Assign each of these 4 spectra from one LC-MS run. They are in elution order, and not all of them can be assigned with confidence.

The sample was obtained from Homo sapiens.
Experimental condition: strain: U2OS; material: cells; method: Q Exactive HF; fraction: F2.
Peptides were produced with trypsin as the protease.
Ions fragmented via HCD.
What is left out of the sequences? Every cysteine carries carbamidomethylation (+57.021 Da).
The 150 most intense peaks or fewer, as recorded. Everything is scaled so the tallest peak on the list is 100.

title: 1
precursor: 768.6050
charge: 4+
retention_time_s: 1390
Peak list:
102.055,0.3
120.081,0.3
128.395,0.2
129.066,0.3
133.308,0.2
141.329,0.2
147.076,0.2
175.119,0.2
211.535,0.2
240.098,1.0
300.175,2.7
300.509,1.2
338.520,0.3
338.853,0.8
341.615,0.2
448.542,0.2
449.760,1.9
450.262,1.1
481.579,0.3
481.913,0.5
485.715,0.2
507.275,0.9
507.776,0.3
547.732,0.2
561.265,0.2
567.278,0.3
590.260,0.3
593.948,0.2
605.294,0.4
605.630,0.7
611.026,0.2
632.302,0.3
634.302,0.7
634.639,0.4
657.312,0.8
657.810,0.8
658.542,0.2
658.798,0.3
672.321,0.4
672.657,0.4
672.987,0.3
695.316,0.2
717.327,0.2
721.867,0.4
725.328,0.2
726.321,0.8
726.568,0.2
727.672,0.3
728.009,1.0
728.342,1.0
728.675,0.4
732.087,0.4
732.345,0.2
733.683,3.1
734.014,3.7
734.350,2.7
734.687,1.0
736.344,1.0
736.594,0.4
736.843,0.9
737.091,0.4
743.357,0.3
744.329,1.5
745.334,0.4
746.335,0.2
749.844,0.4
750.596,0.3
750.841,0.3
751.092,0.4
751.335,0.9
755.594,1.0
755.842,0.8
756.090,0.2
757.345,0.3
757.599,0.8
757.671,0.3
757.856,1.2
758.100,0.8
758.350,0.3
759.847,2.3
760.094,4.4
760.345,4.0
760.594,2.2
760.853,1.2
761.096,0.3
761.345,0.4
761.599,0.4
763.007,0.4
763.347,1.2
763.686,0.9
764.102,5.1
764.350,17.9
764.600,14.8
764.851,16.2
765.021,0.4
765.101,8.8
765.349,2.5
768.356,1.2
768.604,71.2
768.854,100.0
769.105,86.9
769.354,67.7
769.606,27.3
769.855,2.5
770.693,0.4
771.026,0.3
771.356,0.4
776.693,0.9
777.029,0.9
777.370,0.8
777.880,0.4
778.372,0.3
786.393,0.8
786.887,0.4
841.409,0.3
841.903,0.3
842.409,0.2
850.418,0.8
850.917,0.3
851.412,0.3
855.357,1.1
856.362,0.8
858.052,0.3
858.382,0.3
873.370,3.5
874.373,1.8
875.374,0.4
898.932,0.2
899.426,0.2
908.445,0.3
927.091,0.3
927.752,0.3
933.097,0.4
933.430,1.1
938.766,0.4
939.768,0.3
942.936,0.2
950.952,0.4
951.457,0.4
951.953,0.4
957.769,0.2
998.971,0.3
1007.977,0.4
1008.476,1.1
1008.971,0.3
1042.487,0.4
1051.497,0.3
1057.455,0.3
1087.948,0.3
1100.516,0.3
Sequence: EQSRQDEPSNSNQEINSDDRRPQWR
Confidence in the match: confident, 99%
PTMs: none; Intensity explained: 85%
Peaks accounted for: y(1) 175.119, y(6)(2+) 449.760, y(6)(3+) 300.175, y(7)(2+) 507.275, y(7)(3+) 338.520, y(11)(2+) 721.867, y(11)(3+) 481.579, y(12)(2+) 786.393, y(13)(2+) 850.418, y(13)(3+) 567.278, y(14)(3+) 605.294, y(15)(2+) 950.952, y(15)(3+) 634.302, y(16)(2+) 1007.977, y(16)(3+) 672.321, y(17)(2+) 1051.497, y(18)(3+) 733.683, y(19)(3+) 776.693, y(23)(3+) 938.766, y(24)(4+) 736.344, b(6) 744.329, b(7) 873.370, b(8)(2+) 485.715, b(9) 1057.455, y(13)-H2O(2+) 841.409, y(14)-NH3(2+) 898.932, y(16)-H2O(2+) 998.971, y(17)-H2O(2+) 1042.487, b(2)-H2O 240.098, b(6)-H2O 726.321, b(7)-H2O 855.357, a(1) 102.055, parent-H2O(4+) 764.102, parent-NH3(4+) 764.350, parent(4+) 768.604, y(6)(3+) isotope 300.509, y(6)(2+) isotope 450.262, y(11)(3+) isotope 481.913, y(7)(2+) isotope 507.776, y(14)(3+) isotope 605.630, y(15)(3+) isotope 634.639, y(16)(3+) isotope 672.657, y(16)(3+) 2nd isotope 672.987, y(18)(3+) isotope 734.014, y(18)(3+) 2nd isotope 734.350, y(18)(3+) 3rd isotope 734.687, y(24)(4+) isotope 736.594, y(24)(4+) 2nd isotope 736.843, y(24)(4+) 3rd isotope 737.091, b(6) isotope 745.334, b(6) 2nd isotope 746.335, parent-NH3(4+) isotope 764.600, parent-NH3(4+) 2nd isotope 764.851, parent-NH3(4+) 3rd isotope 765.101, parent(4+) isotope 768.854, parent(4+) 2nd isotope 769.105, parent(4+) 3rd isotope 769.354, y(19)(3+) isotope 777.029, y(19)(3+) 2nd isotope 777.370, y(12)(2+) isotope 786.887, y(13)-H2O(2+) isotope 841.903, y(13)-H2O(2+) 2nd isotope 842.409, y(13)(2+) isotope 850.917, y(13)(2+) 2nd isotope 851.412, b(7)-H2O isotope 856.362, b(7) isotope 874.373, b(7) 2nd isotope 875.374, y(14)-NH3(2+) isotope 899.426, y(15)(2+) isotope 951.457, y(15)(2+) 2nd isotope 951.953

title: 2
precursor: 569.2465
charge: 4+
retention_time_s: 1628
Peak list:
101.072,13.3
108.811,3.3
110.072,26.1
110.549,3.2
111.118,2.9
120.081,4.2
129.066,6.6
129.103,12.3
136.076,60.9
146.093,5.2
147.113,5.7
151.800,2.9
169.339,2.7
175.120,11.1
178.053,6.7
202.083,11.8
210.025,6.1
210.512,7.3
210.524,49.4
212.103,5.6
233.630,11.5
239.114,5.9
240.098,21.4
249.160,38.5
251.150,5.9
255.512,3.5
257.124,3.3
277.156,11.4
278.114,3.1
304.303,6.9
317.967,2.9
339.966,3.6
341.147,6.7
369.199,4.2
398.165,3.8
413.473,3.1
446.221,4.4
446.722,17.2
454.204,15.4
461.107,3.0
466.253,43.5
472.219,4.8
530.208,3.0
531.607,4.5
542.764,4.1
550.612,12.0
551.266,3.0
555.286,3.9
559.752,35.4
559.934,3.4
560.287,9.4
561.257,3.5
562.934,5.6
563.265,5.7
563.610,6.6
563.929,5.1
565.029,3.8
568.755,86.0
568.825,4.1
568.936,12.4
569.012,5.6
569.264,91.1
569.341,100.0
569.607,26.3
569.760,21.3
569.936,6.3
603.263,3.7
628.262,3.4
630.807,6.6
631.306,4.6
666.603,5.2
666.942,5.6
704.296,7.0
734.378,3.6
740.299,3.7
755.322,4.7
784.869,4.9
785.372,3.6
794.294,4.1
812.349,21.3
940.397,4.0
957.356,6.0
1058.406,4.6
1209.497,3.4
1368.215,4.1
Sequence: YIDEYRN[Deamidated]DYTQGCEPGHR
Confidence in the match: possible, 45%
Lower-ranked matches: YIDEYRNDYTQGCEPGHR as its M+1 isotope, unlikely, 35%; YIDEYRNDYTQ[Deamidated]GCEPGHR, unlikely, 15%
Peaks accounted for under the best match: y(1) 175.120, y(3) 369.199, y(4) 466.253, y(4)(2+) 233.630, y(6) 755.322, y(7) 812.349, y(8) 940.397, y(15)(3+) 628.262, y(16)(3+) 666.603, y(17)(3+) 704.296, b(2) 277.156, y(7)-NH3(2+) 398.165, a(2) 249.160, imm Q 101.072, imm H 110.072, imm Y 136.076, y(16)(3+) isotope 666.942

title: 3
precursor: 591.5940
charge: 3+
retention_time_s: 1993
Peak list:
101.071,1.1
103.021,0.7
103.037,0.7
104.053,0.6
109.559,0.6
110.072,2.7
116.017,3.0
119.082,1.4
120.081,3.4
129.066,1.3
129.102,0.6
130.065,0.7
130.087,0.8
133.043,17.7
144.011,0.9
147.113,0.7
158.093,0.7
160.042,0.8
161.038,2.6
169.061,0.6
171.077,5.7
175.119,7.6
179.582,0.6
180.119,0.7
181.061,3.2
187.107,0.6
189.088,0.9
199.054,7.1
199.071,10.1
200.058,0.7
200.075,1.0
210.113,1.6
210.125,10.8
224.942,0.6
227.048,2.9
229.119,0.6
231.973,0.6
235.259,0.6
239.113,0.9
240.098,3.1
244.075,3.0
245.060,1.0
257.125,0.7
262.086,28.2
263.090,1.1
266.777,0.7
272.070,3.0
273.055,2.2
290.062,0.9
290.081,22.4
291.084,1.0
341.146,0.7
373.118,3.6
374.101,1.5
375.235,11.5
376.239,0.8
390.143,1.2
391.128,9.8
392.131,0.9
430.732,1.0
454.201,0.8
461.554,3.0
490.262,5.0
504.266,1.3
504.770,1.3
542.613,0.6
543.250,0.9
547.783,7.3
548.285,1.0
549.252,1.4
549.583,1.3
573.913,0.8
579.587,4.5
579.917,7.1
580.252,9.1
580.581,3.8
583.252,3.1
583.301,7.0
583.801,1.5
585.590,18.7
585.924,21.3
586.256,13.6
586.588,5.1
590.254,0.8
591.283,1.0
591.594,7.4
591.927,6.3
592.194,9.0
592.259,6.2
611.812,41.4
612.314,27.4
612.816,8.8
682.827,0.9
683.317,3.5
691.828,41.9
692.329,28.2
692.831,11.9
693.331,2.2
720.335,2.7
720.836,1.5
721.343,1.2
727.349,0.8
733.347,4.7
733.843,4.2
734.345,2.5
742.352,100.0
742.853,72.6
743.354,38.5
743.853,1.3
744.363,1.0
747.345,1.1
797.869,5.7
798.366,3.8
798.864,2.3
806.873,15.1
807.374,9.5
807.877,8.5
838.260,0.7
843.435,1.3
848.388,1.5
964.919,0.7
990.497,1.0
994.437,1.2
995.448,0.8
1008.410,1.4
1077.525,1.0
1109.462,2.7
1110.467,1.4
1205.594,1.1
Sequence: CETCGASFVRDDSLR
Confidence in the match: confident, 99%
PTMs: only the fixed ones; Intensity explained: 82%
Peaks accounted for: y(1) 175.119, y(3) 375.235, y(4) 490.262, y(7)(2+) 430.732, y(8)(2+) 504.266, y(9)(2+) 547.783, y(10)(2+) 583.301, y(11)(2+) 611.812, y(12)(2+) 691.828, y(12)(3+) 461.554, y(13)(2+) 742.352, y(14)(2+) 806.873, b(2) 290.081, b(3) 391.128, y(1)-NH3 158.093, y(7)-NH3 843.435, y(8)-NH3 990.497, y(9)-NH3 1077.525, y(11)-NH3 1205.594, y(12)-H2O(2+) 682.827, y(12)-NH3(2+) 683.317, y(13)-H2O(2+) 733.347, y(14)-H2O(2+) 797.869, b(2)-H2O 272.070, b(3)-H2O 373.118, a(1) 133.043, a(2) 262.086, parent-H2O(3+) 585.590, parent(3+) 591.594, int GA-CO 101.071, int GA 129.066, int TCGA 390.143, imm F 120.081, a(2) isotope 263.090, b(2) isotope 291.084, y(3) isotope 376.239, b(3) isotope 392.131, y(8)(2+) isotope 504.770, y(9)(2+) isotope 548.285, y(10)(2+) isotope 583.801, parent-H2O(3+) isotope 585.924, parent-H2O(3+) 2nd isotope 586.256, parent-H2O(3+) 3rd isotope 586.588, parent(3+) isotope 591.927, parent(3+) 2nd isotope 592.259, y(11)(2+) isotope 612.314, y(11)(2+) 2nd isotope 612.816, y(12)(2+) isotope 692.329, y(12)(2+) 2nd isotope 692.831, y(12)(2+) 3rd isotope 693.331, y(13)-H2O(2+) isotope 733.843, y(13)-H2O(2+) 2nd isotope 734.345, y(13)(2+) isotope 742.853, y(13)(2+) 2nd isotope 743.354, y(13)(2+) 3rd isotope 743.853, y(14)-H2O(2+) isotope 798.366, y(14)-H2O(2+) 2nd isotope 798.864, y(14)(2+) isotope 807.374, y(14)(2+) 2nd isotope 807.877

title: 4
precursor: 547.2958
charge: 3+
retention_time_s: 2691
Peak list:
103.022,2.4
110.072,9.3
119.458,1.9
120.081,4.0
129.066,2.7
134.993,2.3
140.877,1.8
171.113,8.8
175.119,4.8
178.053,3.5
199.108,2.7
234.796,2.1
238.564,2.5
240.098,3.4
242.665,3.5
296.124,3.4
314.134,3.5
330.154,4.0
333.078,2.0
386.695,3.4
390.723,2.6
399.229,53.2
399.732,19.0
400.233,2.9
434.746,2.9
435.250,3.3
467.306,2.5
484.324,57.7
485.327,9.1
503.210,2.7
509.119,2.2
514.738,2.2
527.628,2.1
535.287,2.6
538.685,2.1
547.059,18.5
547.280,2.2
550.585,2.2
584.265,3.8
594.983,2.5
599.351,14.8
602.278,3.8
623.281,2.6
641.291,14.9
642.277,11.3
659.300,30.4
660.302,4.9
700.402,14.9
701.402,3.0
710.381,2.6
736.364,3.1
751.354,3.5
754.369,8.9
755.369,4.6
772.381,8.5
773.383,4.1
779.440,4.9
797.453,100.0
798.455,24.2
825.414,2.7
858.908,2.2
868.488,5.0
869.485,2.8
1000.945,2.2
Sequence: QTSGEVGLAPTDPVLR
Confidence in the match: confident, 99%
PTMs: none; Intensity explained: 81%
Peaks accounted for: y(1) 175.119, y(4) 484.324, y(4)(2+) 242.665, y(5) 599.351, y(6) 700.402, y(7) 797.453, y(7)(2+) 399.229, y(8) 868.488, y(8)(2+) 434.746, b(5) 503.210, b(6) 602.278, b(7) 659.300, b(8) 772.381, y(7)-H2O 779.440, b(6)-H2O 584.265, b(7)-H2O 641.291, b(7)-NH3 642.277, b(8)-H2O 754.369, b(9)-H2O 825.414, int GL 171.113, int PT 199.108, int PTD-H2O 296.124, int PTD 314.134, y(7)(2+) isotope 399.732, y(7)(2+) 2nd isotope 400.233, y(4) isotope 485.327, b(7) isotope 660.302, y(6) isotope 701.402, b(8)-H2O isotope 755.369, b(8) isotope 773.383, y(7) isotope 798.455, y(8) isotope 869.485